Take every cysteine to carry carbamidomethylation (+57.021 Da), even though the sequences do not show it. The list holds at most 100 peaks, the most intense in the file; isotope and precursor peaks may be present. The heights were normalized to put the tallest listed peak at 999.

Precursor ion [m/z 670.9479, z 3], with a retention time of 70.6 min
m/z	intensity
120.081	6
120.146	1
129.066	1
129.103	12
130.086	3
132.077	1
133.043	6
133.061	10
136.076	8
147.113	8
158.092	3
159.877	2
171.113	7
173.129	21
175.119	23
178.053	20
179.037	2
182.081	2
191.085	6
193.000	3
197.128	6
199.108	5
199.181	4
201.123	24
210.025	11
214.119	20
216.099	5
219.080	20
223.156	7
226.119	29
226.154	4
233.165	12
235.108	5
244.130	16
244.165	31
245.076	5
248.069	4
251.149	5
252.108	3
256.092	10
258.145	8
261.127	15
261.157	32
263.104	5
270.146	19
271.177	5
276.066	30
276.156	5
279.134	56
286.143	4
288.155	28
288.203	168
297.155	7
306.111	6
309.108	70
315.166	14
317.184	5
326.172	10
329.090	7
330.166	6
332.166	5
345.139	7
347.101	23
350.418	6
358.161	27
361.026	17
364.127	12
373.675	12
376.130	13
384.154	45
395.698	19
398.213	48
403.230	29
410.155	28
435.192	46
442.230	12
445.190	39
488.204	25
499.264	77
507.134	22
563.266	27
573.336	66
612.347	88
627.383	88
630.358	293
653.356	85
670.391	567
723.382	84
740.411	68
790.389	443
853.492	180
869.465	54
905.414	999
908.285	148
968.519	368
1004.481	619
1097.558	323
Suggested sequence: DCACSQEGVVDCGGIDLR
Confidence in the match: 0.99
Mods: only the fixed ones; Theoretical neutral mass: 2009.8241 Da; Mass error: -1.1 ppm; Share of listed intensity explained: 52%; Backbone bonds with an ion: 12 of 17; Protein's organism: Homo sapiens; Measured neutral mass: 2009.822 Da; Residues the ladder does not order: D1-C2, S5-G8, G14-I15
Annotated peaks: y8 at 905.41; y9 at 1004.48; y7 at 790.39; y6 at 630.36; y2 at 288.20; b8 at 908.29; y6-H2O at 612.35; y5 at 573.34; b2 at 276.07; y3 at 403.23; b3 at 347.10; y1 at 175.12; b4 at 507.13; y7++ at 395.70; int. CSQ at 376.13; b3-H2O at 329.09; int. GI at 171.11; int. SQE at 345.14; imm. C(cam) at 133.04; int. SQ at 216.10; y2-NH3 at 271.18; a2 at 248.07; int. EGV at 286.14; y1-NH3 at 158.09

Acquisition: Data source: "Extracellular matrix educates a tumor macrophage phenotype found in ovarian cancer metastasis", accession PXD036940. The sample was taken from Homo sapiens. Recorded for this sample: clinical group: ovarian cancer metastasis; extract: ECM enrichment, urea solubilization, trypsin digest. The peptides come from proteins digested with trypsin. Mass spectrometer used: Q Exactive.